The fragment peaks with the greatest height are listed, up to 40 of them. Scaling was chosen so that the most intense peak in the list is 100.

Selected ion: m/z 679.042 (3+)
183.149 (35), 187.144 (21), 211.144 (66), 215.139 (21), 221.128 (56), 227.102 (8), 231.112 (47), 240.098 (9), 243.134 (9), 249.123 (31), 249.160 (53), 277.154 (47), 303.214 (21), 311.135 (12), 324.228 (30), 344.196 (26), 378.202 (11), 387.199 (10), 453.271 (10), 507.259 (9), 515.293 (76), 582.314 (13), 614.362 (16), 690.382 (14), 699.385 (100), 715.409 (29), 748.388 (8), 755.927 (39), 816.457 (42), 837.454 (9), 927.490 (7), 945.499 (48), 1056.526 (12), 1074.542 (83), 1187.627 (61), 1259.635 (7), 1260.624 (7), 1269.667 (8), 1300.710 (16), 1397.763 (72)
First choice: FTIYLPLIEETTVPDRK [confident]
Mods: none; Chemical formula: C95H151N21O28; Explained intensity: 94%; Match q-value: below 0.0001; Protein: histidine kinase (CT0531, Q8KF01); Protein positions: 548-564; Protein's organism: Chlorobaculum tepidum; Residues whose order the peaks leave open: F1-T2, P14-D15, R16-K17
Marked peaks:
303.214 y2
515.293 y4
614.362 y5
715.409 y6
816.457 y7
945.499 y8
1074.542 y9
1187.627 y10
1300.710 y11
1397.763 y12
699.385 y12²⁺
755.927 y13²⁺
837.454 y14²⁺
249.123 b2
927.490 y8-H2O
1056.526 y9-H2O
690.382 y12-H2O²⁺
231.112 b2-H2O
344.196 b3-H2O
507.259 b4-H2O
221.128 a2
183.149 int LP-CO
187.144 int TI-CO
211.144 int LP
215.139 int TI
243.134 int IE
249.160 int IY-CO
277.154 int IY
324.228 int LPL
378.202 int TIY
453.271 int PLIE
582.314 int PLIEE

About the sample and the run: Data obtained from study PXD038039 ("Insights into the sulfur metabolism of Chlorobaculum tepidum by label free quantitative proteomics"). Sample organism: Chlorobaculum tepidum TLS. Recorded for this sample: material: whole cell lysate; time: 40 hours post incubation. Protease for the digest: trypsin. Peptide fragmentation: HCD.